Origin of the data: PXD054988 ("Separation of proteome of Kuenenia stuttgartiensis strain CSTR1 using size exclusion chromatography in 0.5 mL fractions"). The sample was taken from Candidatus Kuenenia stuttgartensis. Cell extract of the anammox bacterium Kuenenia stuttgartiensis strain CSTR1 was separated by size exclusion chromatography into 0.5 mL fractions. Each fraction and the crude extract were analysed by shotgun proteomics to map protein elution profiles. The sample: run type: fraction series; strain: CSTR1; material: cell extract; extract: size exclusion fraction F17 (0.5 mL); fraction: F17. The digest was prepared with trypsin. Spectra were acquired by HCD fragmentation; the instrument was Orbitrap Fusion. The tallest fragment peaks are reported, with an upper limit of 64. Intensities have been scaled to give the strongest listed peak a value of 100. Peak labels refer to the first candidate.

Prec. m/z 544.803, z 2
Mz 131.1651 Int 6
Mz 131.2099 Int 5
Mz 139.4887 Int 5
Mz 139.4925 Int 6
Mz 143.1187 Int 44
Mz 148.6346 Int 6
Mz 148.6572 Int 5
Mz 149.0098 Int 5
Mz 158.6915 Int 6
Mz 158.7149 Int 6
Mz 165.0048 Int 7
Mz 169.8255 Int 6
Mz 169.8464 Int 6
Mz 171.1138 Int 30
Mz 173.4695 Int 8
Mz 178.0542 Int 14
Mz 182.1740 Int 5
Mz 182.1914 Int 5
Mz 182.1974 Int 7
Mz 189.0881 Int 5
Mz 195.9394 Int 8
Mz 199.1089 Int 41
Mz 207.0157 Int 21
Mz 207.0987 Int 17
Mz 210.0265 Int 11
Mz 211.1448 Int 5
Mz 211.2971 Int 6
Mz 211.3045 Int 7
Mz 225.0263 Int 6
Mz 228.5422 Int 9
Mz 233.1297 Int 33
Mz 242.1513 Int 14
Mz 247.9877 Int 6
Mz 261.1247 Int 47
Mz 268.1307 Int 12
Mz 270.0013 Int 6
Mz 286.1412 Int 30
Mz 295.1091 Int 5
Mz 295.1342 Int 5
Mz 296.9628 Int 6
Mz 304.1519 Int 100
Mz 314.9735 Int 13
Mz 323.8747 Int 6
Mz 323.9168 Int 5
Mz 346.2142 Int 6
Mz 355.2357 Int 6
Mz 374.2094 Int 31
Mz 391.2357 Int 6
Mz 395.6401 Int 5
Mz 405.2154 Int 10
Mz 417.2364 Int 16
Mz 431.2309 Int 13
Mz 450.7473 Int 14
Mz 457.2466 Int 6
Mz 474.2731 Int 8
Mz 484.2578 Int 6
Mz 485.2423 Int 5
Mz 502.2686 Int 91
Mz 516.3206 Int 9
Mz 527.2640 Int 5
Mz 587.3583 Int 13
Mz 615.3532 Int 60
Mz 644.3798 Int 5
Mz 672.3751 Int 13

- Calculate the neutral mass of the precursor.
  1087.591 Da, found by subtracting 1.00728 from the m/z and multiplying the difference by 2.

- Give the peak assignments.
  207.10  y2+
304.15  y3+
417.24  y4+
171.11  b2+
431.23  b4+
672.38  b6+
189.09  y2-H2O+
286.14  y3-H2O+
143.12  a2+
644.38  a6+
355.24  internal IQI
374.21  internal IPY
405.22  internal YIQ
502.27  internal PYIQ
615.35  internal PYIQI

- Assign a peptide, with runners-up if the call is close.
  GIPYIQIPTS (very high)